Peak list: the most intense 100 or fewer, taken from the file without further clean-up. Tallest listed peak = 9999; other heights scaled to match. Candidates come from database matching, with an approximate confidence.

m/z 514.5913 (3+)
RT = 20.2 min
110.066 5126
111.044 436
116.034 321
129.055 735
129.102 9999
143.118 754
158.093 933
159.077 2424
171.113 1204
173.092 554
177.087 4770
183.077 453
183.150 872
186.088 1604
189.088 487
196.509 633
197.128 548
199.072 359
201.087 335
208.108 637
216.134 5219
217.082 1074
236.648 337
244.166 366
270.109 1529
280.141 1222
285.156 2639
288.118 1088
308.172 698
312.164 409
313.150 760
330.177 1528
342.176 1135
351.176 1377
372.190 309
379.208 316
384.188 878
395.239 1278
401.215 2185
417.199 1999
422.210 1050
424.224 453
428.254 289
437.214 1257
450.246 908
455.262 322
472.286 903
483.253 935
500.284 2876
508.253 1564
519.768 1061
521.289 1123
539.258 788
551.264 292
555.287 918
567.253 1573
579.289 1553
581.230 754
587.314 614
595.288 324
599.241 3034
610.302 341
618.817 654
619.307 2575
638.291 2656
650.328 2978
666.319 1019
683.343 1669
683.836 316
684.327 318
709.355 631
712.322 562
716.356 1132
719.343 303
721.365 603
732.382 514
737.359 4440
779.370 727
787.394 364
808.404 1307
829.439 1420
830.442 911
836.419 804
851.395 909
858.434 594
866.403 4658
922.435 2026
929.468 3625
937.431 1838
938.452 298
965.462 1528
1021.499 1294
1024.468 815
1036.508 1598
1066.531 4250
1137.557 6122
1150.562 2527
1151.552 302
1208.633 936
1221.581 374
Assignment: SKNAVSEAAAHAVEAS, 99%
Matched intensity: 44%; Backbone bonds with an ion: 13 of 15; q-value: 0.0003; Protein match: tyrosinase (SMACR_01459, A0A8S8ZTB1); Position in protein: 509-524; Measured neutral mass: 1540.752 Da; Order taken from the database: S1-K2, A15-S16
Identified fragments:
- y2-H2O, 159.077
- y2, 177.087
- b2, 216.134
- internal AAH, 280.141
- b6-H2O²⁺, 285.156
- y3-H2O, 288.118
- internal HAV, 308.172
- b3-H2O, 312.164
- b3-NH3, 313.150
- b3, 330.177
- internal AAAH, 351.176
- internal NAVS, 372.190
- internal AHAV, 379.208
- b4-NH3, 384.188
- b4, 401.215
- internal HAVE, 437.214
- a5, 472.286
- b5-NH3, 483.253
- b5, 500.284
- b6, 587.314
- y6-H2O, 595.288
- b13-NH3²⁺, 610.302
- b13²⁺, 618.817
- y7-H2O, 666.319
- b14²⁺, 683.343
- y7, 684.327
- b7, 716.356
- y8-H2O, 737.359
- b8, 787.394
- y9-H2O, 808.404
- a9, 830.442
- b9, 858.434
- b10, 929.468
- y10-H2O, 937.431
- y11-H2O, 1024.468
- b11, 1066.531
- b12, 1137.557

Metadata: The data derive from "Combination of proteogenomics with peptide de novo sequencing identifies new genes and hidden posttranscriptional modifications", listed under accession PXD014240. Sample organism: Sordaria macrospora. Conditions of this sample: strain: R19027 (wild type); genotype: wild type; genome: PRJNA391581; material: mycelium; time: 7 days; medium: BMM liquid medium; method: trypsin digestion, pH 8. The proteins underwent trypsin digestion.